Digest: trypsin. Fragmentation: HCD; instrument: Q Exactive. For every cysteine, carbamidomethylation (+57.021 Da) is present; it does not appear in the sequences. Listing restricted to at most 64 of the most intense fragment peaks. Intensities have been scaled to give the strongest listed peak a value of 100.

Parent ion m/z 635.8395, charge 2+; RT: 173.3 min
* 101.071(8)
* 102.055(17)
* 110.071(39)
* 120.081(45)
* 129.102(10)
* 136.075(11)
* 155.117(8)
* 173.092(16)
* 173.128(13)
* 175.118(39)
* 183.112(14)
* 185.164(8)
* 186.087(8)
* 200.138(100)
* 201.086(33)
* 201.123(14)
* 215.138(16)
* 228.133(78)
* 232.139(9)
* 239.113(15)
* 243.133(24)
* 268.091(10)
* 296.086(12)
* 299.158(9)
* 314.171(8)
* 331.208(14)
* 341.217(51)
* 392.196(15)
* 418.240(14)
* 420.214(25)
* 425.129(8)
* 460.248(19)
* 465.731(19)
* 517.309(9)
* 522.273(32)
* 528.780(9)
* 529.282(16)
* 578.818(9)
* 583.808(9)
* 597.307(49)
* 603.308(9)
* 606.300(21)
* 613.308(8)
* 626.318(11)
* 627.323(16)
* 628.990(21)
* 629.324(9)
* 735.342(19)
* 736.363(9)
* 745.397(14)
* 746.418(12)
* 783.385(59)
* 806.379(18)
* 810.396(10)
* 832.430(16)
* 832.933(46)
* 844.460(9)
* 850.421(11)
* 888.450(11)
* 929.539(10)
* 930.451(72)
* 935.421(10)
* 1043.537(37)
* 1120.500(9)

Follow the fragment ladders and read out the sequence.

Precursor m/z = 635.8395, charge = 2+, neutral mass = 1269.664 Da.

Reading the y ions from the C-terminus, with water plus a proton (19.018) as the start:
y1 175.118: +156.100 = R
y2 232.139: +57.021 = G
y3 331.208: +99.069 = V
y4 460.248: +129.040 = E
y5 597.307: +137.059 = H
y6 783.385: +186.078 = W
y7 930.451: +147.066 = F
y8 1043.537: +113.086 = L/I
How far from the last y ion to MH+? 227.13 = a gap that fits A + R, or L/I + N, or Q + V (order open)

Here is the b series, read from the N-terminus and starting from a proton (1.007):
b2 228.133: +227.126 = a gap that fits A + R, or L/I + N, or Q + V (order open)
b3 341.217: +113.084 = L/I

Reading, N- to C-terminus: <gap 227.126>LFWHEVGR (unresolved stretches are given as masses). Leu and Ile weigh the same, so both are written L.

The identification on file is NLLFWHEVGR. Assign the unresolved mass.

227.126: NL, 227.127 by calculation
Its calculated mass is 1269.662 Da, and the precursor gives 1269.664.

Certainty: 99%
Marked peaks: [(200.138, "a2"), (228.133, "b2"), (930.451, "y7"), (783.385, "y6"), (341.217, "b3"), (597.307, "y5"), (120.081, "imm(F)"), (175.118, "y1"), (110.071, "imm(H)"), (1043.537, "y8"), (522.273, "y8²⁺"), (460.248, "y4"), (465.731, "y7²⁺"), (102.055, "imm(E)"), (627.323, "precursor-NH3²⁺"), (392.196, "y6²⁺"), (331.208, "y3"), (232.139, "y2"), (299.158, "y5²⁺"), (578.818, "y9²⁺")]